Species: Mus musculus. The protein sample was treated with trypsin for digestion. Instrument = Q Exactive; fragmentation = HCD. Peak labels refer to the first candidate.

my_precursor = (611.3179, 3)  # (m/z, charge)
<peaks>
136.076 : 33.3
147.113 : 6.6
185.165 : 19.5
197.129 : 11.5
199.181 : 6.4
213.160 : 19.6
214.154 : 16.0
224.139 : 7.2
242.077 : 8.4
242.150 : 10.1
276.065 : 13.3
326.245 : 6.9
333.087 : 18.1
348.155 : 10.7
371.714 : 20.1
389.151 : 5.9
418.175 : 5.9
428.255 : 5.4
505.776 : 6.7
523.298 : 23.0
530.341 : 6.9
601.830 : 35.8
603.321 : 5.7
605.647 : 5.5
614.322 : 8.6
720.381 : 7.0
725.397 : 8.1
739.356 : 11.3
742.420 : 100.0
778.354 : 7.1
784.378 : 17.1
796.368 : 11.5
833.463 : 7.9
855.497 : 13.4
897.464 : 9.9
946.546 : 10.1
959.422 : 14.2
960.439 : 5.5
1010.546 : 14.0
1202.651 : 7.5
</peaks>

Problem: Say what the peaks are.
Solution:
- 147.11: y_1 +K
- 530.34: y_4 +RVQ
- 742.42: y_6 +PD
- 371.71: y_6^2
- 855.50: y_7 +I
- 428.26: y_7^2
- 1202.65: y_10 +PSY
- 601.83: y_10^2
- 739.36: y_12^2 +C[Carbamidomethyl]D
- 242.15: b_2 +QL
- 725.40: y_6-NH3
- 224.14: b_2-H2O
- 796.37: b_7-H2O
- 959.42: b_8-H2O
- 214.15: a_2
- 605.65: parent-NH3^3
- 276.07: internal-C[Carbamidomethyl]D
- 348.16: internal-PSY
- 389.15: internal-IC[Carbamidomethyl]D
- 136.08: imm Y

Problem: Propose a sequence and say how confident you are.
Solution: QLIC[Carbamidomethyl]DPSYIPDRVQK (99%)
Likely interfering peptide: LVLLNM[Oxidation]PGPPR, charge 2, m/z 611.85; its peaks: b_2 213.16, b_3 326.25, y_5 523.30, y_7 784.38, y_8 897.46, y_9 1010.55